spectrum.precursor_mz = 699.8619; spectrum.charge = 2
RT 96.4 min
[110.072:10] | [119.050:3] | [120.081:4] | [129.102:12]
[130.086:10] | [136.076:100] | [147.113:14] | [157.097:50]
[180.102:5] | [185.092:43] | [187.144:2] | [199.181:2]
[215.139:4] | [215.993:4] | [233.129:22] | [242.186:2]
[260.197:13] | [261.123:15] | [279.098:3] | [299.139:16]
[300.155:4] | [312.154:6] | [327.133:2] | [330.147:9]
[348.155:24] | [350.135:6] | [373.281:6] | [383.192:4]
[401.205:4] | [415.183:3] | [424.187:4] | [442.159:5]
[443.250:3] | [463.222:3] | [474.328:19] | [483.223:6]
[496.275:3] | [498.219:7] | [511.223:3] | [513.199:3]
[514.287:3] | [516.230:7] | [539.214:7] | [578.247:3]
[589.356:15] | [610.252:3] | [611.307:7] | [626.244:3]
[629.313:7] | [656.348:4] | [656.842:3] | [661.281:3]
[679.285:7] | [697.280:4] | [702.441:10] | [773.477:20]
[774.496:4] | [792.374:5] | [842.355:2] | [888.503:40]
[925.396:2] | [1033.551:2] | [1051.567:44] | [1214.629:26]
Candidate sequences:
1. SPYYDAIDTLLK (confidence 0.99)
PTMs: none; Share of listed intensity explained: 85%; Bond coverage: 11 of 11; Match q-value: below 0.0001; From protein: Glucosyltransferase-S (gtfD, P49331); Location: 670-681; Taxon: Streptococcus mutans; Measured neutral mass: 1397.709 Da; Stretches of unproven order: none
Labelled peaks: y1-H2O (129.102), y1-NH3 (130.086), imm(Y) (136.076), y1 (147.113), a2 (157.097), b2 (185.092), int(TL-CO) (187.144), int(TL) (215.139), int(PY-CO) (233.129), y2-H2O (242.186), y2 (260.197), int(PY) (261.123), int(YD) (279.098), int(YY-CO) (299.139), int(DAI) (300.155), int(YY) (327.133), b3-H2O (330.147), b3 (348.155), int(YDA) (350.135), y3 (373.281), int(AIDT) (401.205), int(DAID) (415.183), int(PYY) (424.187), int(YYD) (442.159), int(IDTL) (443.250), int(YDAI) (463.222), y4 (474.328), a4 (483.223), b4 (511.223), int(YYDA) (513.199), int(PYYD) (539.214), y5 (589.356), int(PYYDA) (610.252), b5 (626.244), y11++ (656.348), b6 (697.280), y6 (702.441), y7 (773.477), y8 (888.503), b8 (925.396), y9-H2O (1033.551), y9 (1051.567), y10 (1214.629)

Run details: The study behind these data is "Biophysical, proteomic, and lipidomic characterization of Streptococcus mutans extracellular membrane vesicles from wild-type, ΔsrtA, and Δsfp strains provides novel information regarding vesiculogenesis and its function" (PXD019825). Species sampled: Streptococcus mutans serotype C. The proteins had been digested by trypsin. Instrument of acquisition: Q Exactive HF.